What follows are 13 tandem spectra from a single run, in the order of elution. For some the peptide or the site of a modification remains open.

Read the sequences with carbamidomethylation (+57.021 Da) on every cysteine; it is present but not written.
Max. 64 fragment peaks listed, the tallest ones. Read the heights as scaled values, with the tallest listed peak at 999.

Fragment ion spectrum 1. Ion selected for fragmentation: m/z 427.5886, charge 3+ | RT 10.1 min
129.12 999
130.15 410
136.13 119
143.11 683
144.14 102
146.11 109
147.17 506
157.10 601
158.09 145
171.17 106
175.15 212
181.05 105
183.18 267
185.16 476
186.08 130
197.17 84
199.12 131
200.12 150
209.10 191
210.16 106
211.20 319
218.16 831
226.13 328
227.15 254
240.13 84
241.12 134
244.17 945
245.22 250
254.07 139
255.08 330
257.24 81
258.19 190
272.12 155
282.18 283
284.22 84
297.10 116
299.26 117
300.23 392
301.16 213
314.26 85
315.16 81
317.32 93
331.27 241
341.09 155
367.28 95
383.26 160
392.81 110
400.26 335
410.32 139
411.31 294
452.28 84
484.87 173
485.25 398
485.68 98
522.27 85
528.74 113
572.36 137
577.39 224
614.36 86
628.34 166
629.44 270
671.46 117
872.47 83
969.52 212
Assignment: unidentified
Precursor neutral mass: 1279.744 Da

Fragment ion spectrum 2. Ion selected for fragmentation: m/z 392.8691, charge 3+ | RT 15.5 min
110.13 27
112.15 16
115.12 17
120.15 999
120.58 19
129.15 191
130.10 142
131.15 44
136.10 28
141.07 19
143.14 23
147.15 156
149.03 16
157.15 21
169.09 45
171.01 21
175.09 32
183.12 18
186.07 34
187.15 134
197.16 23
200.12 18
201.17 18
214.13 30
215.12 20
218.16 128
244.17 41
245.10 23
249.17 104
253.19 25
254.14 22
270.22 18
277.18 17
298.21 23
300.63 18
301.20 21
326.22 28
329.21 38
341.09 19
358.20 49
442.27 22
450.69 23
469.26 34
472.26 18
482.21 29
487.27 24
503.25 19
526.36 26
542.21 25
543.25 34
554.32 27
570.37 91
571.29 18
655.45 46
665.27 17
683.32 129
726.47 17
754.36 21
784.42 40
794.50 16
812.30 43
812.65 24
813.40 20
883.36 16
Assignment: no peptide assigned
Precursor neutral mass: 1175.585 Da

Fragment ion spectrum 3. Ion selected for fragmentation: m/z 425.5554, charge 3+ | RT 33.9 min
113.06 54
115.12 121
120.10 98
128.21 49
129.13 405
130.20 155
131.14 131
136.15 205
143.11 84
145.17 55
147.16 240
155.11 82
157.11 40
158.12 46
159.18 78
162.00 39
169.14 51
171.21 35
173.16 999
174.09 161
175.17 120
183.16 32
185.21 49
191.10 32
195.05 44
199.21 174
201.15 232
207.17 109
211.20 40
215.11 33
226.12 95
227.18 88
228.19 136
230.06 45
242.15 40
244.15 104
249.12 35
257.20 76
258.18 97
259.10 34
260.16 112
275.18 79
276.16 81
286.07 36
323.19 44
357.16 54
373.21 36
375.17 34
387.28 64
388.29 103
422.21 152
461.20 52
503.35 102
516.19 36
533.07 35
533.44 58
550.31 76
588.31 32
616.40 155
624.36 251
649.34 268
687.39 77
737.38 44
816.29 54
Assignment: ASGDKEALDGALK
Certainty: highly likely
Monoisotopic mass: 1273.6514 Da | Precursor neutral mass: 1273.644 Da
Annotated peaks:
ion	m/z
y1	147.16
y2	260.16
y4	388.29
y5	503.35
y6	616.40
y7	687.39
b2	159.18
b6	588.31
y1-H2O	129.13

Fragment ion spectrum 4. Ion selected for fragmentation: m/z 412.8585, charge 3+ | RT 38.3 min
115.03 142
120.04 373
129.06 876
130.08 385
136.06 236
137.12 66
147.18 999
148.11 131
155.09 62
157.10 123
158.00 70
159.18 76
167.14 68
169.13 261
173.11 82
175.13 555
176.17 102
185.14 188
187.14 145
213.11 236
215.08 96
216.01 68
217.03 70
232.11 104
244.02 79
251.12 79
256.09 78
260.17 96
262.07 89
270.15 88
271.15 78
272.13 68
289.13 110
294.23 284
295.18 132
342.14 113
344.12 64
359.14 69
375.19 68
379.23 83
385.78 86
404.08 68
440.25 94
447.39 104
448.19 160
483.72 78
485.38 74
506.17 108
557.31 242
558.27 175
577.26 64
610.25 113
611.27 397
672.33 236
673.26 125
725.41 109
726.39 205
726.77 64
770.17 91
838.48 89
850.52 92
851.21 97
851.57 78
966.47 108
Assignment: SSPDGMRPDFK
Certainty: highly likely
Monoisotopic mass: 1235.5605 Da | Precursor neutral mass: 1235.554 Da
Annotated peaks:
ion	m/z
y1	147.18
y2	294.23
y4	506.17
y7	850.52
b2	175.13
y1-H2O	129.06
b2-H2O	157.10
Imm-F	120.04

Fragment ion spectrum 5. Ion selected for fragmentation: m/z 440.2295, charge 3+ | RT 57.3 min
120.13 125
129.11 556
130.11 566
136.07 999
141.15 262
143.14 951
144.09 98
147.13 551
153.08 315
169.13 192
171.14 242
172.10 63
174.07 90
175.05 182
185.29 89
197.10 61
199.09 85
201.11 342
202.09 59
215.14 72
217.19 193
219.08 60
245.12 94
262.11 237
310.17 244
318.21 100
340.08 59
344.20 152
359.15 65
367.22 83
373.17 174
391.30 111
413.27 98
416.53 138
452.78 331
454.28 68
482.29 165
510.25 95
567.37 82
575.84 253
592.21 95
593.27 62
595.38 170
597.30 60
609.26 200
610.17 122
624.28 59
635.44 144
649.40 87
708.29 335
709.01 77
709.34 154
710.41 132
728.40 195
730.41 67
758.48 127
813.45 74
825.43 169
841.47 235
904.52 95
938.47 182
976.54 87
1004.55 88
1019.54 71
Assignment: APMDVRPELYK
Certainty: highly likely
Monoisotopic mass: 1317.6751 Da | Precursor neutral mass: 1317.667 Da
Annotated peaks:
ion	m/z
y1	147.13
y2	310.17
y5	649.40
y7	904.52
y7++	452.78
y8	1019.54
y8++	510.25
y9++	575.84
y10++	624.28
b2	169.13
y1-H2O	129.11
y1-NH3	130.11
a2	141.15
Imm-Y	136.07

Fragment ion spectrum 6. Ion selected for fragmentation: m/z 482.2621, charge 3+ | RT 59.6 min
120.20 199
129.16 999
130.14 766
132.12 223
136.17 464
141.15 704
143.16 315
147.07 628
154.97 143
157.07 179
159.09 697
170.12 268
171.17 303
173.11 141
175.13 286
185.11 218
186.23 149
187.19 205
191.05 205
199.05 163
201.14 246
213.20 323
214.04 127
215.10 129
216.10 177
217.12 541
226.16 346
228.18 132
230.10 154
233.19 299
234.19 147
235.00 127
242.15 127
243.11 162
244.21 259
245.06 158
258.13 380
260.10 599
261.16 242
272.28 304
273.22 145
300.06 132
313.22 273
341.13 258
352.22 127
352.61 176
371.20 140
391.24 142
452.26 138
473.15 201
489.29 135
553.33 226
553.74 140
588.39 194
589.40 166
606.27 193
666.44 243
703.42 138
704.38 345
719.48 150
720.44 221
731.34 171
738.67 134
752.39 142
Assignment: unknown
Precursor neutral mass: 1443.764 Da

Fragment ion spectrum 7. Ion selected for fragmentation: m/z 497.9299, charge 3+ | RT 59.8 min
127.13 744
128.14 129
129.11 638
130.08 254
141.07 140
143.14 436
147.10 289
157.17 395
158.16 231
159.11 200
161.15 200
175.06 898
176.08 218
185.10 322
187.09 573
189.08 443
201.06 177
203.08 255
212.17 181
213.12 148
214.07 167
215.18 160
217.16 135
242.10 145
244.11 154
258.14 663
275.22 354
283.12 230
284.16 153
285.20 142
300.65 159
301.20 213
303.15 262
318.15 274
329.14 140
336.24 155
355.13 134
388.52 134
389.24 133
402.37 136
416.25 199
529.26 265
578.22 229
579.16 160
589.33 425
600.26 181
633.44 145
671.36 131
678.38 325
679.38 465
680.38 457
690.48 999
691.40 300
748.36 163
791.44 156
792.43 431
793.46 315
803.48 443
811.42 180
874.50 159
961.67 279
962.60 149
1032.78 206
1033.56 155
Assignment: unknown
Precursor neutral mass: 1490.768 Da

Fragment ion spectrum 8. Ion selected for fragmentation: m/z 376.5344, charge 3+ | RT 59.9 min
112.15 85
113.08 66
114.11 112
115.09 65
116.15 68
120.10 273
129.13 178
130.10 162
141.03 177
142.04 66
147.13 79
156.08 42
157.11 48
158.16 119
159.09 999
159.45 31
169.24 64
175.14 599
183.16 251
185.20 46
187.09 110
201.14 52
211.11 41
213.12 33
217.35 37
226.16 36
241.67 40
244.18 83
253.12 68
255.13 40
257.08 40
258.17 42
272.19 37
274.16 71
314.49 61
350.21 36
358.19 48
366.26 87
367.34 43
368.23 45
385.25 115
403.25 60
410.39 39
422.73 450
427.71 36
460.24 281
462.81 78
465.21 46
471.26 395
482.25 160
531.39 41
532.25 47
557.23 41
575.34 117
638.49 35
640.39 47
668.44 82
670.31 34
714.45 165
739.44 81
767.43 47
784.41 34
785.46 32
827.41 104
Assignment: DAPIRDWVR
Certainty: almost certain
Monoisotopic mass: 1126.5883 Da | Precursor neutral mass: 1126.581 Da
Annotated peaks:
ion	m/z
y1	175.14
y2	274.16
y3	460.24
y4	575.34
y5++	366.26
y6++	422.73
y7++	471.26
b2	187.09
b6	668.44
b7++	427.71
y1-H2O	157.11
y1-NH3	158.16
Imm-W	159.09

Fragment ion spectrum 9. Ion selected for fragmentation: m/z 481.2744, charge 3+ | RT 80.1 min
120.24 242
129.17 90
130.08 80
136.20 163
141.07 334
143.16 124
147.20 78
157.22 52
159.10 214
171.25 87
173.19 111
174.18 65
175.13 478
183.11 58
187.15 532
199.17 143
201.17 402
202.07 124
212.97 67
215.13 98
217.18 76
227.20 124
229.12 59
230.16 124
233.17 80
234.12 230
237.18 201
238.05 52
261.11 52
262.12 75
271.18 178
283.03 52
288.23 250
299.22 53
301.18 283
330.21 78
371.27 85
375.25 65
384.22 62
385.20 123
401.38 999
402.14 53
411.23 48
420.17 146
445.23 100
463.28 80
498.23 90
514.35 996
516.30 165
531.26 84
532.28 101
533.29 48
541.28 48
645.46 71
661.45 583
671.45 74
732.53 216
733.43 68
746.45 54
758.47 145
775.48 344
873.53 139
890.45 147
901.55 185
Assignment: not identified
Precursor neutral mass: 1440.801 Da

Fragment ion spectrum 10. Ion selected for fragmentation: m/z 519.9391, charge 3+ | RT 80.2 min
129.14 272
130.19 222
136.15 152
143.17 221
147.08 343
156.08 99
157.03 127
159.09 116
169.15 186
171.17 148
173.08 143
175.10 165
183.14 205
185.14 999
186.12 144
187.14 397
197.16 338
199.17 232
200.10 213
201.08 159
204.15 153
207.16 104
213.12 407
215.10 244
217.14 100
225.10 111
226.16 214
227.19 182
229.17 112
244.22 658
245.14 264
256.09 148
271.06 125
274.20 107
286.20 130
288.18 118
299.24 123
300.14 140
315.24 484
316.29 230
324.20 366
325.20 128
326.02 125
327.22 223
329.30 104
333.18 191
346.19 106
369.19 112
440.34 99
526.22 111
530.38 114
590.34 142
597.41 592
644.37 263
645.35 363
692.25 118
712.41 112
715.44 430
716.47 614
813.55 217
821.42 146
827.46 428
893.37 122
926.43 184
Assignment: no peptide assigned
Precursor neutral mass: 1556.795 Da

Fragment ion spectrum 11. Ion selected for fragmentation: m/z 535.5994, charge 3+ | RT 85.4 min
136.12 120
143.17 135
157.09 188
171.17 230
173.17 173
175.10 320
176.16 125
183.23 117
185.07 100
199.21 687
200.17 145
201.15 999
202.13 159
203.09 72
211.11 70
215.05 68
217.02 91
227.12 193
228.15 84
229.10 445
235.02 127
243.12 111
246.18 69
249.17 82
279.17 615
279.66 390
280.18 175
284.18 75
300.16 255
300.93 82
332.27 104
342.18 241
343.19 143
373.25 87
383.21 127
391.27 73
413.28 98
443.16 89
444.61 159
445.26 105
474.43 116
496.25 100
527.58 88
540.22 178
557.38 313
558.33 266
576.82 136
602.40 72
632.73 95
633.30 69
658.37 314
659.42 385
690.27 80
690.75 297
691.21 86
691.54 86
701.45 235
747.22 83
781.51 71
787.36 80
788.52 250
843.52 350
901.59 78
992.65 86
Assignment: no peptide assigned
Precursor neutral mass: 1603.776 Da

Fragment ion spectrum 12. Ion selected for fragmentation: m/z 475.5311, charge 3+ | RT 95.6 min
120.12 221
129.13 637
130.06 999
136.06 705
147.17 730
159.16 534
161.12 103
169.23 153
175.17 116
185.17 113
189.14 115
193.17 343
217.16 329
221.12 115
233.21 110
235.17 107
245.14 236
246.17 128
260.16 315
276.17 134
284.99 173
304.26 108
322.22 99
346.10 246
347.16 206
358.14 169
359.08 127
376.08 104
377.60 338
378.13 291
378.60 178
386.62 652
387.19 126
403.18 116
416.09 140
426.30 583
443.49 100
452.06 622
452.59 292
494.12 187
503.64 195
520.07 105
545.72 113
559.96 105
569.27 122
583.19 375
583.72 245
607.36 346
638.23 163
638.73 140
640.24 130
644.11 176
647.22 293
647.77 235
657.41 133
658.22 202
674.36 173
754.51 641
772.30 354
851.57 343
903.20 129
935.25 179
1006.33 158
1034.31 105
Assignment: unidentified
Precursor neutral mass: 1423.571 Da

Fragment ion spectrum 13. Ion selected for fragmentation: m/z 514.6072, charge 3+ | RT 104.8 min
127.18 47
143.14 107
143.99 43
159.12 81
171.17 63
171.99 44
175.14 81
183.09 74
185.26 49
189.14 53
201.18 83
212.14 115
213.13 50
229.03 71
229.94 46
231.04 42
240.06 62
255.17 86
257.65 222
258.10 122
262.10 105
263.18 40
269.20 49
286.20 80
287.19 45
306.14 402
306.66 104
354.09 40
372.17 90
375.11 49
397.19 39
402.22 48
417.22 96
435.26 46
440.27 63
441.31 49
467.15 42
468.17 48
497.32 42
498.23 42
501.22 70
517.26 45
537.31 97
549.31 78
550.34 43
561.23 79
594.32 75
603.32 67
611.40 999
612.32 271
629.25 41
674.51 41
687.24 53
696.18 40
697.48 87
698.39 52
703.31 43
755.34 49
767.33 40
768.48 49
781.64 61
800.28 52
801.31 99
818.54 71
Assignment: no confident match
Precursor neutral mass: 1540.800 Da

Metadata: The sample was taken from Prymnesium parvum. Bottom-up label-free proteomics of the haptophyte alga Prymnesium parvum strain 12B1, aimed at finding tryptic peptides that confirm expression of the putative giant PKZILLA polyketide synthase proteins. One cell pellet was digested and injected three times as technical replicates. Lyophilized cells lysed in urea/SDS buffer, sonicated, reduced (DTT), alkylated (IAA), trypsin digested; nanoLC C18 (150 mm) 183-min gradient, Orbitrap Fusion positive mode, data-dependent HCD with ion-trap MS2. The sample: strain: 12B1; material: lyophilized cell pellet; extract: tryptic peptides (urea/SDS lysate). Proteins were proteolysed with trypsin. Fragment spectra were generated by HCD and measured on Orbitrap Fusion. Fragments were measured at unit resolution, so match them within 0.5 m/z.